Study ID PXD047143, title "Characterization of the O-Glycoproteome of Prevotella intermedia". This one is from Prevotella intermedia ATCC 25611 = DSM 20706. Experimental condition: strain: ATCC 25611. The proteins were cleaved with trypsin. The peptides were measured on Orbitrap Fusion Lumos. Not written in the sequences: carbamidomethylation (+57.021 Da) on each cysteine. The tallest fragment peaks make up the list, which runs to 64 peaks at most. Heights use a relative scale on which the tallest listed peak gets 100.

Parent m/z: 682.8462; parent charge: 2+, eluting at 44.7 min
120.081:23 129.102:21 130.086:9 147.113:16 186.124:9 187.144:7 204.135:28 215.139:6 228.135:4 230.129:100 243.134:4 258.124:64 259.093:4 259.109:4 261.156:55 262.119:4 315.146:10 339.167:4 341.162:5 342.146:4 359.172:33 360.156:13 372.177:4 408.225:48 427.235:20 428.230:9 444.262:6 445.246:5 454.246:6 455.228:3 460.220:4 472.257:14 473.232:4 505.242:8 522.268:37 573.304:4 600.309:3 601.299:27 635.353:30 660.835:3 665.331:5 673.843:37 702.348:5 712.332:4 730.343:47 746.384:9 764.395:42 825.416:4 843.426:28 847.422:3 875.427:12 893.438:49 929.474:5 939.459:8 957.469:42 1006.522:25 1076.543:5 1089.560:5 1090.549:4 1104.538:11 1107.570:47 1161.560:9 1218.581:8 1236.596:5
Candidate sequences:
- QFT(-h2o)LEELNFGGK (prob. 50%)
Peaks accounted for:
y1	147.113
y2	204.135
y3	261.156
y4	408.225
y5	522.268
y6	635.353
y7	764.395
y8	893.438
y9	1006.522
y10	1089.560
b3	359.172
b4	472.257
b5	601.299
b6	730.343
b7	843.426
b8	957.469
b9	1104.538
b10	1161.560
b11	1218.581
y1-18	129.102
y1-17	130.086
y2-18	186.124
y5-17	505.242
y7-18	746.384
y8-18	875.427
b2-18	258.124
b2-17	259.109
b3-18	341.162
b3-17	342.146
b4-18	454.246
b4-17	455.228
b6-18	712.332
b7-18	825.416
b8-18	939.459
a4	444.262
a5	573.304
a6	702.348
a8	929.474
a9	1076.543
p-18^2	673.843
int. LE-28	215.139
int. LN	228.135
int. LE	243.134
int. EE	259.093
int. NF	262.119
int. LEE	372.177
imm F	120.081